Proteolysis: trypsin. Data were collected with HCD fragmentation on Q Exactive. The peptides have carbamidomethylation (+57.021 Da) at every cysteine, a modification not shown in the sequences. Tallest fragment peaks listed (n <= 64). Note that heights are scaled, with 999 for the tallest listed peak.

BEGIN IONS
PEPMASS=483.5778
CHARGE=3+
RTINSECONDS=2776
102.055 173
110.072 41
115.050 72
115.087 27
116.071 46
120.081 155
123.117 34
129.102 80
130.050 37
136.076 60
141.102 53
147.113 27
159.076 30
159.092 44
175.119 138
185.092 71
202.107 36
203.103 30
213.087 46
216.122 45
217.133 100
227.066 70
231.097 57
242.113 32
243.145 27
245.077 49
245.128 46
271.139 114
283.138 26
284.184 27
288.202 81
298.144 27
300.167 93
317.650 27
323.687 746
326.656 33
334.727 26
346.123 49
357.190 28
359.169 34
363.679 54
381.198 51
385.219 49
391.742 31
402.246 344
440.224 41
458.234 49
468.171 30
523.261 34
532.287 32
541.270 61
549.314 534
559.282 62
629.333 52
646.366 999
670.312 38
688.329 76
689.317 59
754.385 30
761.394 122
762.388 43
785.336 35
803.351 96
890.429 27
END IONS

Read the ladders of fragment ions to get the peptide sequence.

Given a precursor m/z of 483.5778 and a charge of 3+, the neutral mass equals 1447.712 Da.

The y series goes from the C-terminus, and its starting value is water plus a proton (19.018):
y1 175.119: +156.101 = R
y2 288.202: +113.083 = L/I
y3 402.246: +114.044 = N
y4 549.314: +147.068 = F
y5 646.366: +97.052 = P
y6 761.394: +115.028 = D
y7 890.429: +129.035 = E
Remaining mass between the last y ion and MH+: 558.29 = a gap, left open

Beginning at a proton (1.007), read the b ions from the N-terminus:
b2 300.167: +299.160 = a gap that could be L/I + W
b3 357.190: +57.023 = G
b4 458.234: +101.044 = T
b5 559.282: +101.048 = T
b6 688.329: +129.047 = E
b7 803.351: +115.022 = D

The steps fix [299.160]GTTEDPFNLR, where a mass stands for residues that they leave open. Read L as L or I.

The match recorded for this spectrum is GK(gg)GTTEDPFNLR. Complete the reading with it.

299.160 Da is GK(gg), whose residues add up to 299.159.
Calculated mass 1447.706 Da; observed 1447.712 Da.

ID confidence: 99%
Fragment assignments: y5 at 646.366, y5++ at 323.687, y4 at 549.314, y3 at 402.246, Imm-E at 102.055, Imm-F at 120.081, y1 at 175.119, y6 at 761.394, b5-H2O++ at 271.139, int PF-CO at 217.133, b7 at 803.351, b2 at 300.167, y2 at 288.202, b6 at 688.329, int DP-CO at 185.092, int ED-H2O at 227.066, b5 at 559.282, b5-H2O at 541.270, int TE at 231.097, y5-NH3 at 629.333, y6++ at 381.198, b4 at 458.234, int TED at 346.123, int ED at 245.077, y3-NH3 at 385.219, int PF at 245.128, int DP at 213.087, b4-H2O at 440.224, b6-H2O at 670.312, b7-H2O at 785.336, int PFN at 359.169, y4-NH3 at 532.287, int TT at 203.103, int GT at 159.076, b3 at 357.190, y7 at 890.429, b2-NH3 at 283.138